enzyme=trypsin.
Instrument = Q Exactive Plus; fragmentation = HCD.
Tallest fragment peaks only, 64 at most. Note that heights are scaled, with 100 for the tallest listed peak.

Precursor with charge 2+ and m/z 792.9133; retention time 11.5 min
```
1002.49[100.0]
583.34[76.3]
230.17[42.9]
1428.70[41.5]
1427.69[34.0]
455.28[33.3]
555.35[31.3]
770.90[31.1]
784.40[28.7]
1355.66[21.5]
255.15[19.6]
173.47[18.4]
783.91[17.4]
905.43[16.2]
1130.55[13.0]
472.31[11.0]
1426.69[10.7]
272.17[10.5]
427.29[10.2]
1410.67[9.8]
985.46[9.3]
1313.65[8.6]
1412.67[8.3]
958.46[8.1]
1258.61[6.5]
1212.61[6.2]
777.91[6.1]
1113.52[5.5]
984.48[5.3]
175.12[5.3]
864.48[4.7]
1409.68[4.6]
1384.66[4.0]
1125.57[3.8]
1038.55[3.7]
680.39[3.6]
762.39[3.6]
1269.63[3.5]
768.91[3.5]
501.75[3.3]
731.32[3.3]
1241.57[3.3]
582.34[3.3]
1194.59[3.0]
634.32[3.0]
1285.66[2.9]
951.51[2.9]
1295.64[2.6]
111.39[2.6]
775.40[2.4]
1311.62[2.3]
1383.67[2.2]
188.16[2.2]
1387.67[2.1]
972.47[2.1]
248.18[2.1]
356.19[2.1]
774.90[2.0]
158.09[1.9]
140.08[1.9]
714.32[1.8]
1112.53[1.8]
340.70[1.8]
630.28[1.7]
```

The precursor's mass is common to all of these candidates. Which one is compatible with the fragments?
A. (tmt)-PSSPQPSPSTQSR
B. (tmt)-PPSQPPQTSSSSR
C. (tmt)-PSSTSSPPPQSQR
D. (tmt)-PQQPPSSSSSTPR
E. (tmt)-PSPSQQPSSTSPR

(tmt)-PQQPPSSSSSTPR, option D.

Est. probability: 0.99
Annotated peaks:
m/z 158.09: y1-NH3
m/z 175.12: y1
m/z 230.17: cleaved tag
m/z 255.15: y2-NH3
m/z 272.17: y2
m/z 356.19: y3-NH3
m/z 427.29: a2
m/z 455.28: b2
m/z 501.75: y10 2+
m/z 555.35: a3
m/z 583.34: b3
m/z 634.32: y6
m/z 680.39: b4
m/z 783.91: precursor-H2O 2+
m/z 784.40: precursor-NH3 2+
m/z 864.48: b6
m/z 905.43: y9
m/z 951.51: b7
m/z 984.48: y10-H2O
m/z 985.46: y10-NH3
m/z 1002.49: y10
m/z 1038.55: b8
m/z 1112.53: y11-H2O
m/z 1113.52: y11-NH3
m/z 1125.57: b9
m/z 1130.55: y11
m/z 1194.59: b10-H2O
m/z 1212.61: b10
m/z 1241.57: y12-NH3
m/z 1258.61: y12
m/z 1285.66: a11
m/z 1295.64: b11-H2O
m/z 1313.65: b11